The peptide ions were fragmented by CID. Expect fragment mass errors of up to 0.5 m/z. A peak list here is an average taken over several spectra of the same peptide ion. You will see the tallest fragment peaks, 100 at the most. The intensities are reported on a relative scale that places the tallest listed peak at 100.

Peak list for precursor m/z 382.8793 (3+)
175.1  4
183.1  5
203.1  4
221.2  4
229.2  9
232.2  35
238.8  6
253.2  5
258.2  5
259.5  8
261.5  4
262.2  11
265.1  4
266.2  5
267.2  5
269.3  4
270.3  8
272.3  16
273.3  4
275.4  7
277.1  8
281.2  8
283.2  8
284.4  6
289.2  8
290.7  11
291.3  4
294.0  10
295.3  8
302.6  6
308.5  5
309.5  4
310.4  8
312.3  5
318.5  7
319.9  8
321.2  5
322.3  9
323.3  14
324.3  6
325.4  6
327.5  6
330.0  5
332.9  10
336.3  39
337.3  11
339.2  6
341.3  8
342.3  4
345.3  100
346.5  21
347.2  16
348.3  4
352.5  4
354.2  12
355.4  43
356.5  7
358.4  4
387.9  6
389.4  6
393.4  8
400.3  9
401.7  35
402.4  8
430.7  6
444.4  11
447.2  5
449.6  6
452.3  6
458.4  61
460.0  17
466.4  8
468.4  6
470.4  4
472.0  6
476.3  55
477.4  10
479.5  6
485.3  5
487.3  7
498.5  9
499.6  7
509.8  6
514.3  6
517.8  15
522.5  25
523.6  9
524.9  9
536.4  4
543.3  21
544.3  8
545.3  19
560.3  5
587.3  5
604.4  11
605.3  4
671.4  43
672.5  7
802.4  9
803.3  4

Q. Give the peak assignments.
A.
ion	m/z
y3	345.3
b7^2	458.4
y4	476.3
a3	355.4
b5	671.4
b5^2	336.3
b6^2	401.7
y2	232.2
b4	543.3
b4^2	272.3
y5	604.4
y4 M+1	477.4
b6	802.4
b2	270.3
b4 M+1	544.3
b5 M+1	672.5
y1	175.1
y5 M+1	605.3
b6 M+1	803.3

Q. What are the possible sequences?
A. RILC(cam)QMIGR
Probability correct: 0.99